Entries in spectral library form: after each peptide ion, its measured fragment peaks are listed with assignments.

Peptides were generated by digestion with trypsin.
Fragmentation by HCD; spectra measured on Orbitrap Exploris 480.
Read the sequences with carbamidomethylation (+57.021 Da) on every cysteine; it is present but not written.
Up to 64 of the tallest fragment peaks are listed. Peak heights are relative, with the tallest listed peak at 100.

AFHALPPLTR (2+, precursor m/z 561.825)
101.071 21
110.071 44 H immonium
120.081 14 F immonium
129.066 11
129.102 80
136.076 17
143.118 13
147.113 23
158.092 10 y1-17
159.092 20
168.077 16
169.061 20
171.113 14
175.119 35 y1
186.087 96
187.107 19
199.181 21
201.122 15
209.106 15
244.165 82
283.102 19
284.087 10
298.154 25
299.171 56
301.115 19
316.150 13
338.157 11 b3-18
355.162 25
356.169 57 b3
357.167 19
375.205 19
427.207 29 b4
452.771 25 y8^2+
466.189 23
467.197 33
468.193 18
484.200 11
485.208 16
501.248 66
506.271 65
507.274 100
540.292 15 b5
552.290 98
583.356 79 y5
619.357 20
620.358 33
696.441 32 y6
713.327 69
720.403 24
721.406 72
722.409 87
729.894 20
736.366 19
767.477 48 y7
768.511 12
807.459 74
820.476 13
821.477 29
826.413 25
936.505 29
939.498 17
952.505 11
993.528 33
1008.494 15
Confidence: secure

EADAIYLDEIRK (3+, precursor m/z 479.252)
101.071 4
102.055 26 a1
104.052 7
110.071 7
120.081 32
129.102 12 y1-18
130.086 6 y1-17
136.075 46 Y immonium
143.118 100
147.112 9 y1
155.081 26
157.133 9
159.076 9
171.113 69
173.092 12 a2
175.119 17
183.076 18 b2-18
183.112 8
185.129 6
185.164 6
187.071 10
189.087 9
197.128 5
201.087 7 b2
201.123 12
207.112 6
215.139 19
217.081 7
217.133 7
229.117 7
233.164 7
243.132 6
245.128 5
249.159 23
277.154 11
288.201 7
298.103 18 b3-18
300.155 40 internal DAI
341.143 7
357.694 7
359.239 21
369.140 12 b4-18
387.229 4 y6^2+
399.224 4
416.299 6 y3
436.218 5
468.759 22 y7^2+
470.262 23
488.283 28
525.302 12 y8^2+
545.341 8 y4
559.319 85
618.332 7 y10^2+
641.340 5
658.387 61
660.367 36 y5
707.409 4
708.425 6
714.380 17
769.418 9
773.452 30 y6
787.429 61
936.515 25 y7
957.459 4
Confidence: secure

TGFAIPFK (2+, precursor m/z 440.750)
102.055 8
104.053 8
113.071 3
120.081 100 F immonium
129.102 8 y1-18
130.086 5 y1-17
131.081 21 a2
136.076 5
141.065 3 b2-18
147.113 10 y1
159.076 26 b2
175.118 4
177.102 6 internal GF-28
183.149 5
191.118 3 internal FA-28
197.128 18
203.121 8
205.097 4 internal GF
215.139 24
217.136 5
219.112 6 internal FA
219.149 10
225.123 4
232.140 27
233.140 11
233.166 5
243.133 6
245.128 8 internal PF
261.159 6
276.134 6 internal GFA
294.181 7 y2
306.145 9 b3
349.191 3
349.696 4
354.141 4
357.207 6
357.707 13
358.209 17 internal IPF
373.223 3 y3-18
377.181 7 b4
391.233 74 y3
407.242 6
407.743 10
467.222 4
480.775 11
481.277 21
481.777 31
504.317 13 y4
537.819 7
538.320 17
575.354 24 y5
614.298 4
649.284 3
685.329 4
696.390 3
697.385 8
714.410 5
715.411 6
722.423 19 y6
729.408 5
730.411 6
731.418 6
779.445 21 y7
843.503 4
Confidence: secure

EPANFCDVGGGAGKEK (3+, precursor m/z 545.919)
101.071 10
110.071 10
120.081 15 F immonium
129.102 48 y1-18
130.086 13 y1-17
133.043 18 C(cam) immonium
141.066 9
143.118 8
147.113 28 y1
158.092 7 internal AN-28
175.119 9
181.097 26
186.087 22 internal AN
186.122 6 internal GK
187.108 7
200.139 11
209.092 34 b2-18
231.112 7
246.181 7
248.138 5
252.134 7
258.147 9 y2-18
272.170 8
275.172 7
276.065 8 internal CD
295.168 7 y6^2+
323.678 10 y7^2+
349.150 14
352.190 21 y8^2+
366.177 7
394.172 14 b4-18
401.723 6 y9^2+
408.658 7
423.133 8 internal FCD
436.196 7
459.238 6 y10^2+
461.271 11 y4
513.800 16
537.207 20
539.252 20 y11^2+
541.240 33 b5-18
557.267 6
588.843 6
589.338 18
612.786 20 y12^2+
646.352 22 y7
656.278 20
661.295 9 y13-17^2+
669.808 9 y13^2+
694.281 8
695.296 9
696.814 11 y14-17^2+
703.372 100 y8
705.338 12
705.825 11
743.349 6
793.346 7
802.445 14 y9
816.285 19
834.306 17 b7
906.438 7
917.468 16 y10
962.499 8
1077.503 6 y11
Confidence: secure

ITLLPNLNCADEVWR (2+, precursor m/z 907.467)
129.102 6
147.113 9
175.119 6 y1
187.143 6 a2
197.128 17 b2-18
212.103 7
214.155 7
215.139 14 b2
216.098 8
242.150 8
244.165 31
287.135 12
310.212 75 b3-18
315.129 5
325.188 6 internal LPN
328.223 27 b3
357.249 10
368.153 6
386.164 8
386.208 7
404.178 9
405.176 5
413.312 9 a4
428.286 8
439.192 15
440.186 7
441.306 6 b4
457.203 24
475.215 21
476.212 8
529.265 5
538.263 10
539.259 6
546.288 5
556.270 13
574.282 16
589.306 9 y4
687.314 17 y11^2+
688.331 6
704.330 5 y5
761.348 6
775.375 5 y6
827.504 10
828.503 11
890.397 10
926.564 10
927.571 14
933.960 8
934.475 6
935.407 6 y7
997.603 16
998.607 20
1049.450 16 y8
1126.643 26
1127.649 44
1162.530 8 y9
1239.733 29
1240.735 71
1276.579 5 y10
1338.809 10
1339.804 31
1356.593 5 y11-17
1373.627 100 y11
1410.843 19
Confidence: secure